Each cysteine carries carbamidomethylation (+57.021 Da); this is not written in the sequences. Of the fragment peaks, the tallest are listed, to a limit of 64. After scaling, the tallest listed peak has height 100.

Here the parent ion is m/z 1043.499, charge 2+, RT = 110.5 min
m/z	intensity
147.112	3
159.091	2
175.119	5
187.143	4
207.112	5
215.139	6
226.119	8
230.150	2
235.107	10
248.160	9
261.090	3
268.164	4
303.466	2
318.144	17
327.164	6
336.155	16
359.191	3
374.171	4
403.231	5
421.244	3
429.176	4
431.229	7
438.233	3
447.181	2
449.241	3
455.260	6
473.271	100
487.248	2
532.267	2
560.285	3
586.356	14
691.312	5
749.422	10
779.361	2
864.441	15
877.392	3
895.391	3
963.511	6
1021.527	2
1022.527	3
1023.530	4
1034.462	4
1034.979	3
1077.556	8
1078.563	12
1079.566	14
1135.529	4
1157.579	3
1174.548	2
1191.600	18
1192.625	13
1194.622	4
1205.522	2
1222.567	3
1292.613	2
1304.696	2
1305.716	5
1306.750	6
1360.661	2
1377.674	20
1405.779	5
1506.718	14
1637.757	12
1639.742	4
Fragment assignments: y1 +K = 147.11 | y2 +T = 248.16 | y4 +PQ = 473.27 | y5 +L = 586.36 | y6 +Y = 749.42 | y7 +D = 864.44 | y8 +V = 963.51 | y9 +N = 1077.56 | y10 +N = 1191.60 | y11 +W = 1377.67 | y12 +E = 1506.72 | y13 +M = 1637.76 | b2 +YA = 235.11 | b3 +T = 336.16 | b4 +L = 449.24 | b7 +MEW = 895.39 | b10 +NNV = 1222.57 | y2-H2O = 230.15 | y3-NH3 = 359.19 | y4-H2O = 455.26 | y11-NH3 = 1360.66 | b3-H2O = 318.14 | b4-H2O = 431.23 | b6-H2O = 691.31 | b7-H2O = 877.39 | b10-NH3 = 1205.52 | a2 = 207.11 | a4 = 421.24 | precursor-NH3²⁺ = 1034.98 | TL-CO internal = 187.14 | TL internal = 215.14 | PQ internal = 226.12 | ME internal = 261.09 | PQT internal = 327.16 | LME internal = 374.17 | imm(W) = 159.09
Ranked matches:
#1 YATLMEWNNVDYLPQTK, 0.99
Monoisotopic mass: 2084.9877 Da
Cleavages seen: 14 of 16
Protein's organism: Bacillus atrophaeus

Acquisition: The sample was obtained from Bacillus atrophaeus ATCC 9372. Conditions of this sample: strain: ATCC 9372; material: spores; extract: SDS-PAGE single band, trypsin digest. The peptides result from digestion with trypsin. Mass spectrometer: Q Exactive HF.